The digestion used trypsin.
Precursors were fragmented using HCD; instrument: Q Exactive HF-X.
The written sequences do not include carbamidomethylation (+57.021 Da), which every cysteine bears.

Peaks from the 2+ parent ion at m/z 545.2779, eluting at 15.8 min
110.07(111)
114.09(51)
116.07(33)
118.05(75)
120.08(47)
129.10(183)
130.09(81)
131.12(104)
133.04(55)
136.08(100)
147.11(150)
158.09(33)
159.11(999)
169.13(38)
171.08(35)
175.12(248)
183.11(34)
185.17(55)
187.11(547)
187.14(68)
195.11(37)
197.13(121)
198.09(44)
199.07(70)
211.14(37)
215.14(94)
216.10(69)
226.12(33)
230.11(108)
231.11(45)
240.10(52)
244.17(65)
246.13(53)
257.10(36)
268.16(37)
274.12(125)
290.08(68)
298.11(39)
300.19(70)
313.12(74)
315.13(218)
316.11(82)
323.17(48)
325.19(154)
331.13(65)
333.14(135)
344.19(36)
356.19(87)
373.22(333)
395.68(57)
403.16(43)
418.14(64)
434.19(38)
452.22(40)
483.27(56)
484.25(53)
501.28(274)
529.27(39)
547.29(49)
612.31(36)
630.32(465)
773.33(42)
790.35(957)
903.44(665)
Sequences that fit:
1. SVICEQPTR, near certain
Backbone bonds with an ion: 6 of 8; Precursor neutral mass: 1088.541 Da; Residues whose order the peaks leave open: S1-V2, P7-T8
Annotation: imm. C(cam) (133.04), y1-NH3 (158.09), a2 (159.11), y1 (175.12), b2 (187.11), internal-QP (226.12), internal-IC-CO (246.13), internal-IC (274.12), internal-CE (290.08), b3 (300.19), y3-NH3 (356.19), y3 (373.22), y6++ (395.68), internal-ICE (403.16), internal-CEQ (418.14), y7++ (452.22), y4-H2O (483.27), y4-NH3 (484.25), y4 (501.28), y5-H2O (612.31), y5 (630.32), y6-NH3 (773.33), y6 (790.35), y7 (903.44)